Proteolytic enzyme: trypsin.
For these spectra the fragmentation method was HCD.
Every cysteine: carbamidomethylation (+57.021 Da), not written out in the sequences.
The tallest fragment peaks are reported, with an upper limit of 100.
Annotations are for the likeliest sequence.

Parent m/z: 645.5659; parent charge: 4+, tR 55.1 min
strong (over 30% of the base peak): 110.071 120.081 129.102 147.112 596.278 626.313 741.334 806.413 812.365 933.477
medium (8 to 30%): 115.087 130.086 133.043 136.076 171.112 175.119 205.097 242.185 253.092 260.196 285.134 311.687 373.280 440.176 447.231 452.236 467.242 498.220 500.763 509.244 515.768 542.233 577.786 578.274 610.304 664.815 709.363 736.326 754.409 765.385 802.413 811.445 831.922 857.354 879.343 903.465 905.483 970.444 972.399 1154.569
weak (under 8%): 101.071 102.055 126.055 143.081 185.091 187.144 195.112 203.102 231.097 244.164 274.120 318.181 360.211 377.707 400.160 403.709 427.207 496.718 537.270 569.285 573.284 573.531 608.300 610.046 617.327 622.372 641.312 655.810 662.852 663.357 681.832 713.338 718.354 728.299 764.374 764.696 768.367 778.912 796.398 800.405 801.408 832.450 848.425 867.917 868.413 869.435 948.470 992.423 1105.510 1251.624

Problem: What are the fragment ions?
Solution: [(102.055, "immonium E"), (110.071, "immonium H"), (115.087, "a2"), (120.081, "immonium F"), (129.102, "y1-H2O"), (130.086, "y1-NH3"), (143.081, "b2"), (147.112, "y1"), (187.144, "y3²⁺"), (242.185, "y2-H2O"), (260.196, "y2"), (373.280, "y3"), (377.707, "y6²⁺"), (400.160, "int(FHD)"), (427.207, "b4"), (498.220, "int(PPSTN[Deamidated])"), (542.233, "b5"), (577.786, "y10²⁺"), (610.046, "y20⁴⁺"), (626.313, "y11²⁺"), (641.312, "prec-NH3⁴⁺"), (655.810, "b11-H2O²⁺"), (664.815, "b11²⁺"), (681.832, "y12-H2O²⁺"), (713.338, "b12²⁺"), (718.354, "y18³⁺"), (736.326, "b19³⁺"), (754.409, "y6"), (796.398, "y14-H2O²⁺"), (857.354, "b7"), (869.435, "y7"), (970.444, "b8"), (1154.569, "y10"), (1251.624, "y11")]

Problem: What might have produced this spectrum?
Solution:
1. AAFHDWELKTEPPSTN[Deamidated]HEDILK, 0.99
Apparently also in the isolation window: FGLCAYMSQGR, charge 2, m/z 645.29; its peaks: y1 175.119, b2 205.097, b3 318.181, y4 447.231, y5 578.274, y6 741.334, y7 812.365, y8 972.399